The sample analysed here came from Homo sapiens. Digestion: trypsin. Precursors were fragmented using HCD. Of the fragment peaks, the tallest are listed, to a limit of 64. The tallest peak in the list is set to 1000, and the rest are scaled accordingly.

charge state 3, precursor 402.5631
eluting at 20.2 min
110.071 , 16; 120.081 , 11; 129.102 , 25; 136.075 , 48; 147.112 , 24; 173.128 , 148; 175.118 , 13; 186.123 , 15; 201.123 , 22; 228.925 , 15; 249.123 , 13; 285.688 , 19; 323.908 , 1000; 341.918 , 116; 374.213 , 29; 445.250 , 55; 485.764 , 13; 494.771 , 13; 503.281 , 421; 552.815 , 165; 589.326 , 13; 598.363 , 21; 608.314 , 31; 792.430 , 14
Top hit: TVGRALYAQAR (0.99)
Modifications: none | Formula: C52H88N18O15 | Matched intensity: 43% | Cleavages seen: 7 of 10 | Species: Homo sapiens | Measured neutral mass: 1204.667 Da
Peak labels:
Y immonium 136.08
a2 173.13
y1 175.12
b2 201.12
y3 374.21
y4 445.25
y9-NH3^2 494.77
y9^2 503.28
y10^2 552.82
b6 598.36
y5 608.31
y7 792.43